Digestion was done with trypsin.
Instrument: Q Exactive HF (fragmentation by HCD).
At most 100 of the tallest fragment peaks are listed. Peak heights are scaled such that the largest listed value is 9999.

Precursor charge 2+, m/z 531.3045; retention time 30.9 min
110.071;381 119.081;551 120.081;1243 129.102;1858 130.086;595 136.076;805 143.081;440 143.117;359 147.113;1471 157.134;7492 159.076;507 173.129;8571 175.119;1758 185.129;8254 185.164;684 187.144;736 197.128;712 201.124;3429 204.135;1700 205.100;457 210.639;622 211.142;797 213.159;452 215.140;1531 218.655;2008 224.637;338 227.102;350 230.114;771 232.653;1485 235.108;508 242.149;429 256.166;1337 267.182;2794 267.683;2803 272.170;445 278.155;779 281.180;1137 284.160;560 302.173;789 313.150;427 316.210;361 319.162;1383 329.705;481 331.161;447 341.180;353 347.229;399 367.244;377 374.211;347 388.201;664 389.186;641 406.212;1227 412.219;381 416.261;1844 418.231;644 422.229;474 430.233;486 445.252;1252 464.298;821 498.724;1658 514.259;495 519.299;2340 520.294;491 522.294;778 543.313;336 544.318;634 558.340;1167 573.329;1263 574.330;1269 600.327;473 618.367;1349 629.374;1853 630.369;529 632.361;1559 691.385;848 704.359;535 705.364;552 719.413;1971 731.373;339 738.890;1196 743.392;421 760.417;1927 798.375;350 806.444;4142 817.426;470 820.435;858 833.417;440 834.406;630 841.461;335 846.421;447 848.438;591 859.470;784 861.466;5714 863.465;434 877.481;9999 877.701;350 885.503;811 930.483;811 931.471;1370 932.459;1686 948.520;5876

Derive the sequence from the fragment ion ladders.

For precursor m/z 531.3045 and charge 2+: neutral mass 1060.594 Da.

Here is the y series, read from the C-terminus and starting from water plus a proton (19.018):
y1 147.113: +128.095 = K
y2 278.155: +131.042 = M
y3 406.212: +128.057 = Q
y4 519.299: +113.087 = L/I
y5 618.367: +99.068 = V
y6 719.413: +101.046 = T
y7 806.444: +87.031 = S
y8 877.481: +71.037 = A
y9 948.520: +71.039 = A
From the final y ion to the whole peptide (MH+): 113.08 = L/I

Take a proton (1.007) as the start and read the b series from the N-terminus:
b2 185.129: +184.122 = a gap, perhaps A + L/I
b3 256.166: +71.037 = A
b(n) 543.313: +287.147 = a gap, perhaps M + R

IAASTVLQMK matches; calculated mass 1060.595 Da. Telling L from I takes more than these masses.

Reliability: 99%
Identified fragments:
y1-H2O 129.102
y1-NH3 130.086
y1 147.113
a2 157.134
b2 185.129
int AAS 230.114
b3 256.166
y2 278.155
int AAST 331.161
y3-H2O 388.201
y3-NH3 389.186
y3 406.212
y4 519.299
b6 543.313
y5 618.367
y6 719.413
y7 806.444
y8-H2O 859.470
y8 877.481
y9 948.520
Further peaks fit a co-eluting peptide: LPRPPPPEMPESLK, 3+, precursor 529.96. Ions: y3 347.229, b3 367.244, b4 464.298, y5 573.329